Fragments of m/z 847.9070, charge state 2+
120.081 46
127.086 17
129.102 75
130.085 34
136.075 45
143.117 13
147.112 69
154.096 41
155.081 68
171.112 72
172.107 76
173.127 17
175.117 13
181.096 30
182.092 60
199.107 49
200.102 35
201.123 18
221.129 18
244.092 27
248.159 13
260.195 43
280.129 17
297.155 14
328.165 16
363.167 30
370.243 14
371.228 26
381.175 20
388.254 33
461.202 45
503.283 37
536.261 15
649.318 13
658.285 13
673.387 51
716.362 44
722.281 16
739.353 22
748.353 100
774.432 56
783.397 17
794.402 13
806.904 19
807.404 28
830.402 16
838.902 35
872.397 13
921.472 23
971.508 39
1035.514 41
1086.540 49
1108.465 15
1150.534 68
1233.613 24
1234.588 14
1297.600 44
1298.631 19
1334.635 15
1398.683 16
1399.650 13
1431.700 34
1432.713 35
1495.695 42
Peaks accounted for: 147.112 is y1 +K, 260.195 is y2 +L, 388.254 is y3 +Q, 503.283 is y4 +D, 673.387 is y6 +GL, 774.432 is y7 +T, 921.472 is y8 +M(ox), 1035.514 is y9 +N, 1150.534 is y10 +D, 1297.600 is y11 +F, 649.318 is y11^2, 1495.695 is y13 +PT, 748.353 is y13^2, 200.102 is b2 +QA, 297.155 is b3 +P, 129.102 is y1-18, 130.085 is y1-17, 370.243 is y3-18, 371.228 is y3-17, 971.508 is y9-64, 1086.540 is y10-64, 1233.613 is y11-64, 1431.700 is y13-64, 739.353 is y13-18^2, 182.092 is b2-18, 280.129 is b3-17, 381.175 is b4-17, 172.107 is a2, 838.902 is precursor-18^2, 143.117 is int GL-28, 171.112 is int GL, 181.096 is int PT-18, 199.107 is int PT, 244.092 is int DQ, 461.202 is int PTFD, 722.281 is int PTFDNM(ox), 120.081 is Imm-F, 1432.713 is y13-64 isotope
Candidate: QAPTFDNM(ox)TGLDQLK
Certainty: 99%
Modifications: oxidation on M8
Elemental formula: C72H115N19O26S
Theoretical neutral mass: 1693.7981 Da
Share of listed intensity explained: 73%
Bond coverage: 12 of 14
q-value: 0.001
Measured neutral mass: 1693.799 Da
Order not fixed by the main ion series: Q1-A2, G10-L11

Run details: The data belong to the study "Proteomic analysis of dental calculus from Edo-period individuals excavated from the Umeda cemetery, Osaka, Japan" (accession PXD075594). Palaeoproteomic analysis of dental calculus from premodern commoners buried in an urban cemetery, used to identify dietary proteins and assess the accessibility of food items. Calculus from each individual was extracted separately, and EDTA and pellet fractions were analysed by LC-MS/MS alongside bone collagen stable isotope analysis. Sample conditions: organism: Homo sapiens; material: dental calculus (archaeological). Proteins were proteolysed with trypsin. The mass spectrometer used was Q Exactive Plus, with HCD as the fragmentation method.